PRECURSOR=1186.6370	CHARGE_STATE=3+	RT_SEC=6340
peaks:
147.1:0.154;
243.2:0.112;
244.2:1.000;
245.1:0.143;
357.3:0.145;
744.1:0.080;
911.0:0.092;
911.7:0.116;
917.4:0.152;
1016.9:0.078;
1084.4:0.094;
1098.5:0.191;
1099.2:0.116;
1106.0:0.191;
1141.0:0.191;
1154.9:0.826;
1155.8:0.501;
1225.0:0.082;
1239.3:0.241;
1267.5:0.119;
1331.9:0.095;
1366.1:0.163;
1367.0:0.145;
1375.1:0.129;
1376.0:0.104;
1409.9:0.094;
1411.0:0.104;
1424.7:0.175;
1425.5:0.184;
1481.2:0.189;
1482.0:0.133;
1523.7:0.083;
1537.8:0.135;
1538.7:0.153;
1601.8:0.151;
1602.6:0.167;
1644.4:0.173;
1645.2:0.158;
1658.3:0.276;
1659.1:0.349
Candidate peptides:
#1 LEAAEDIAYQLSRSRNITYLPAGQSVLLQLPQ (fairly confident)
PTMs: none | Elemental formula: C158H257N43O50 | Theoretical neutral mass: 3556.8889 Da | Mass error: +0.1 ppm | Share of listed intensity explained: 50% | Backbone bonds with an ion: 12 of 31 | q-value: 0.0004
Peak labels: 244.2 = y(2), 1154.9 = b(20)++, 1658.3 = b(30)++ or y(30)++, 1098.5 = b(19)++, 1106.0 = y(30)+++ or b(30)+++, 1481.2 = b(27)++, 1424.7 = b(26)++, 147.1 = y(1), 1601.8 = b(29)++, 357.3 = y(3), 1537.8 = b(28)++, 1375.1 = b(25)++, 1267.5 = b(23)++, 243.2 = b(2), 1016.9 = b(18)++

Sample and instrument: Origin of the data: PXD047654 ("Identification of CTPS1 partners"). organism=Homo sapiens. Proteolysis was carried out with trypsin. Which instrument and fragmentation? Orbitrap Fusion and HCD. Expect fragment mass errors of up to 0.5 m/z.